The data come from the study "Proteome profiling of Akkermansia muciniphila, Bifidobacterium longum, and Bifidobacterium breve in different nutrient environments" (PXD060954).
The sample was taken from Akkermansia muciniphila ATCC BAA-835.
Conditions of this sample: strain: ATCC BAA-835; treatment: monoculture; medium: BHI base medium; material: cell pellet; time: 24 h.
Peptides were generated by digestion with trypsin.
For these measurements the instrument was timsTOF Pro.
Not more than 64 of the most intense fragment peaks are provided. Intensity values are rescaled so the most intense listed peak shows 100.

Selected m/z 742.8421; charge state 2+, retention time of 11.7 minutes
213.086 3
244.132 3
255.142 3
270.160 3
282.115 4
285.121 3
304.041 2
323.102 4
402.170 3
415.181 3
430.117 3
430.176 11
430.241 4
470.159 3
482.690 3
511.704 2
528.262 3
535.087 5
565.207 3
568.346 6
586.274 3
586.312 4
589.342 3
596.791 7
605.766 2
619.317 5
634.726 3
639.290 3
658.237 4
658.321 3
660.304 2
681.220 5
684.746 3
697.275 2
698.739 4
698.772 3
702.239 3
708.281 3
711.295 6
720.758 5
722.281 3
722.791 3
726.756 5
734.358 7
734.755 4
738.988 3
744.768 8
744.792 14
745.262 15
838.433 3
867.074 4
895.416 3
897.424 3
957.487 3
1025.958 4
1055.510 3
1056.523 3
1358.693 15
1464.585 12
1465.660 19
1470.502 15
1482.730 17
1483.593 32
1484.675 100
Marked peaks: {"a3": 402.170, "b3": 430.176, "y3": 430.241, "y9 2+": 528.262, "y10 2+": 596.791, "y9": 1055.510, "p": 1484.675}
Best candidate: EYHPPTDSQPWK [0.90]
PTMs: none
Theoretical neutral mass: 1483.6732 Da
Bond coverage: 3 of 11
From protein: Serine/threonine protein kinase (Amuc_0078, B2ULD4)
Residues: 426-437
Order taken from the database: E1-Y2, P4-Q9, P10-K12